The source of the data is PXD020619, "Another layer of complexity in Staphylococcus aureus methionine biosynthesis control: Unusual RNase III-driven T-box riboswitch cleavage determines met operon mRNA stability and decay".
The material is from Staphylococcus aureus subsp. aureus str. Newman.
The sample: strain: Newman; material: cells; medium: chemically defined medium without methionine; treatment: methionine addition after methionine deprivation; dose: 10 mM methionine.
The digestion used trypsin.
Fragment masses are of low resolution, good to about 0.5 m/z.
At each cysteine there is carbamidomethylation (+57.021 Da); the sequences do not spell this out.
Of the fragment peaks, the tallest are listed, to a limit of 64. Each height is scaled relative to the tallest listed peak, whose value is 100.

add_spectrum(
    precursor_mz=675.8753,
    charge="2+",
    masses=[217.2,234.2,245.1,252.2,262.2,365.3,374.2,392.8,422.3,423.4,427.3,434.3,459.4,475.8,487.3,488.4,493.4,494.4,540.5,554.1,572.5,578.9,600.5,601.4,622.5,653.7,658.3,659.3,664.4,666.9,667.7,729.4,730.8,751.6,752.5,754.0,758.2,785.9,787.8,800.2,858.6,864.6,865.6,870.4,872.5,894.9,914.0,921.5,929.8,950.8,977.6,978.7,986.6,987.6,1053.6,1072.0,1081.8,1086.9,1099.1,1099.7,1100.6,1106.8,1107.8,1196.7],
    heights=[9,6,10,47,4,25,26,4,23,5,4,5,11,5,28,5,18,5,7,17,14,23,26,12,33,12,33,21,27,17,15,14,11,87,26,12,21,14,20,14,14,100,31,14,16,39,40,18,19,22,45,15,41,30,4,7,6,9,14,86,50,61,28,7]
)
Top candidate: LMEILEEAGLPK[+8.0142] 0.99
Mods: a heavy SILAC label on K12; Elemental formula: C54[13C]6H103N11[15N]2O19S; Calculated mass: 1349.7356 Da; Error: +0.3 ppm; Share of listed intensity explained: 68%; Bonds covered: 10 of 11; From protein: 1-pyrroline-5-carboxylate dehydrogenase (rocA, A6QK44); Protein's organism: Staphylococcus aureus; Precursor neutral mass: 1349.736 Da
Explained peaks:
ion	m/z
a2	217.2
y2-H2O	234.2
b2	245.1
y2	252.2
y3	365.3
b3	374.2
y4	422.3
y4 isotope	423.4
a4	459.4
b4	487.3
b4 isotope	488.4
y5	493.4
y5 isotope	494.4
y10(2+)	554.1
a5	572.5
b5	600.5
b5 isotope	601.4
y6	622.5
p-H2O(2+)	666.9
b6	729.4
y7	751.6
y7 isotope	752.5
b7	858.6
y8	864.6
y8 isotope	865.6
y9	977.6
y9 isotope	978.7
b9	986.6
b9 isotope	987.6
b10-H2O	1081.8
b10	1099.7
b10 isotope	1100.6
y10	1106.8
y10 isotope	1107.8
b11	1196.7